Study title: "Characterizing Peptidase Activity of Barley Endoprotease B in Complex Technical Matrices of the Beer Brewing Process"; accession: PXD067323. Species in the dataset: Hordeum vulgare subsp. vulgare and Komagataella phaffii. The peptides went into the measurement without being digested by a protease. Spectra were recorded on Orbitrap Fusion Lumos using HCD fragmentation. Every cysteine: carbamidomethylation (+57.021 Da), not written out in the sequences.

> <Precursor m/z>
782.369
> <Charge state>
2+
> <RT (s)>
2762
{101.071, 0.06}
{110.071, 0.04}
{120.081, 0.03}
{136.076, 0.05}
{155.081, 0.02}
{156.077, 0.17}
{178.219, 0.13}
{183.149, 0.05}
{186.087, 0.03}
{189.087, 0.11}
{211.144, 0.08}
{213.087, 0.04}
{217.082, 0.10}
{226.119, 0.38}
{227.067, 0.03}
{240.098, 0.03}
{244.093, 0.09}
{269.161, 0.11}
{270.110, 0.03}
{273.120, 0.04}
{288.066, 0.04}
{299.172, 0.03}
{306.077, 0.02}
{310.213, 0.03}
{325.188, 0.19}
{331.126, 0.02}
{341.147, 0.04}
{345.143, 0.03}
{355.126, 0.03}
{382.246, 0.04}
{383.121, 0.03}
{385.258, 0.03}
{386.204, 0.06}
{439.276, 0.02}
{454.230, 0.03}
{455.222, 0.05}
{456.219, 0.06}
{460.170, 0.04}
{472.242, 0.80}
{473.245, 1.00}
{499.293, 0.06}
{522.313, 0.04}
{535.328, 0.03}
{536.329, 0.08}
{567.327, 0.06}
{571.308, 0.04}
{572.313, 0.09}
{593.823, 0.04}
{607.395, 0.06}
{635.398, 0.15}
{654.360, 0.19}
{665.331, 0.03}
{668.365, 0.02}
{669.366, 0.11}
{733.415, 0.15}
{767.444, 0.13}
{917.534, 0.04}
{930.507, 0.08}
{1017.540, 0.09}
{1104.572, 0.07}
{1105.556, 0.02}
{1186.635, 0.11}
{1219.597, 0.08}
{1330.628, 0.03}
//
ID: SEQDSSYISGQILH 0.99
Mods: none | Chemical formula: C66H102N18O26 | Calculated monoisotopic mass: 1562.7213 Da | Share of listed intensity explained: 28% | Backbone bonds with an ion: 11 of 13 | Precursor neutral mass: 1562.723 Da | Order not fixed by the main ion series: S1-E2, G10-Q11
Peak annotations: y1 156.077, y2 269.161, y3 382.246, y5 567.327, y6 654.360, y7 767.444, y8 930.507, y9 1017.540, y10 1104.572, y11 1219.597, b2 217.082, b3 345.143, b4 460.170, y12-NH3 1330.628, y12-H2O++ 665.331, a2 189.087, int. SGQ 273.120, int. GQI 299.172, int. QDS 331.126, int. ISGQ 386.204, imm(Q) 101.071, imm(H) 110.071, imm(Y) 136.076